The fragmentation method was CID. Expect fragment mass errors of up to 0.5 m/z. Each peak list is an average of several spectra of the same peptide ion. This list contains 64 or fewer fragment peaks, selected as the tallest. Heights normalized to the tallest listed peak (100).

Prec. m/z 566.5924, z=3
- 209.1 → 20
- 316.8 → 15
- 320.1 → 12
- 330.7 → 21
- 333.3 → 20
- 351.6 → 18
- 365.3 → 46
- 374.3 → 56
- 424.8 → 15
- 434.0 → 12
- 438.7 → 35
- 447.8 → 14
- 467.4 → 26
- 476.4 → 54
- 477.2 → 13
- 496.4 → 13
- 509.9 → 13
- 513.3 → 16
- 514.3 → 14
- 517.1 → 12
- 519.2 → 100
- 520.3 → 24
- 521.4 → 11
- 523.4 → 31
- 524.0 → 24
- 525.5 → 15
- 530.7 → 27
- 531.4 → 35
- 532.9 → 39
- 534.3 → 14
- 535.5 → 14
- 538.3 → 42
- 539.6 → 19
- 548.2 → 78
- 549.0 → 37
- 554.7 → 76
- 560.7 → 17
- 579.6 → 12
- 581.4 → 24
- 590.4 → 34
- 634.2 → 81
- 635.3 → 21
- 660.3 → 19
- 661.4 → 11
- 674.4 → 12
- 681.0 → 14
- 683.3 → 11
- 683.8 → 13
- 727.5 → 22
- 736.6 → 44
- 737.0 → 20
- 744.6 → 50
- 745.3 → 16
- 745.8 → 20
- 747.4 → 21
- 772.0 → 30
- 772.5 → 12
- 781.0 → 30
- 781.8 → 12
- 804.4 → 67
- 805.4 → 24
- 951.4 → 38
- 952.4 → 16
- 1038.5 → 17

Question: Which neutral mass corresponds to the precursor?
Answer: 1696.755 Da, obtained as 3 × (m/z − 1.00728).

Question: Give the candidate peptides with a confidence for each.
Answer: HAEGQHSFGIDGETGR 0.99

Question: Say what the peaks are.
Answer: b2 209.1, b3-H2O 320.1, b6++ 330.7, y3 333.3, b7++ or y7++ 374.3, b8-H2O++ 438.7, b8++ 447.8, b9-H2O++ or y9-H2O++ 467.4, y9++ or b9++ 476.4, y5 519.2, y5 13C 520.3, b10++ 532.9, parent-H2O+++ 560.7, b11-H2O++ 581.4, b11++ 590.4, y6 634.2, y6 13C 635.3, b6 660.3, b13-H2O++ 674.4, y13++ 681.0, b13++ 683.3, y14++ 745.3, y7 747.4, y15++ 781.0, y8 804.4, y8 13C 805.4, y9 or b9 951.4, y10 1038.5

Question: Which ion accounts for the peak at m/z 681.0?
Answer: That peak, m/z 681.0, is y13++: the last 13 residues (GQHSFGIDGETGR), charge 2+.

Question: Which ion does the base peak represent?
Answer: The m/z 519.2 peak is y5, meaning the last 5 residues (GETGR), charge 1+.

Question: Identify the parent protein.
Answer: T-complex protein 1 subunit gamma (cct3, O74341), residues 468 to 483.